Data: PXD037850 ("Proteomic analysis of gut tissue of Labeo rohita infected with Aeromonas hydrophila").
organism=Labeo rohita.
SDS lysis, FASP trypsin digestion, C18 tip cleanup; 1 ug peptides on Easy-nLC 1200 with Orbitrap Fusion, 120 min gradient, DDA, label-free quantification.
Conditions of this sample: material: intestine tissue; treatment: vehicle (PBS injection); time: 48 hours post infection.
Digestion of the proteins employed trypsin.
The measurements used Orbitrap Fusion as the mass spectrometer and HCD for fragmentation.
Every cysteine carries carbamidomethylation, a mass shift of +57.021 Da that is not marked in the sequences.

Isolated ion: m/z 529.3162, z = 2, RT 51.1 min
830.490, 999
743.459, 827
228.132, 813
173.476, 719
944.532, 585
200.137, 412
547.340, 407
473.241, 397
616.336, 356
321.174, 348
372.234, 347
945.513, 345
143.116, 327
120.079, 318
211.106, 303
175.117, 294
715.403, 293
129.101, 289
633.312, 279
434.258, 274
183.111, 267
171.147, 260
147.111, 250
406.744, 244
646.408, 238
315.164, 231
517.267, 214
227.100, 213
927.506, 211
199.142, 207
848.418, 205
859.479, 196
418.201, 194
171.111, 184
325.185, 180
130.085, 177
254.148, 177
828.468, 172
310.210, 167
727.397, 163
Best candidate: INSPVLLSSK (very high, 99%)
Calculated mass: 1056.6179 Da
Precursor error: -0.1 ppm
Intensity explained: 54%
Measured neutral mass: 1056.618 Da
Stretches of unproven order: none
Peaks accounted for:
ion	m/z
y1	147.11
y3	321.17
y4	434.26
y5	547.34
y6	646.41
y7	743.46
y7^2	372.23
y8	830.49
y9	944.53
b2	228.13
b3	315.16
y1-18	129.10
y1-17	130.09
y8-18^2	406.74
y9-17	927.51
b2-17	211.11
a2	200.14
int PVL	310.21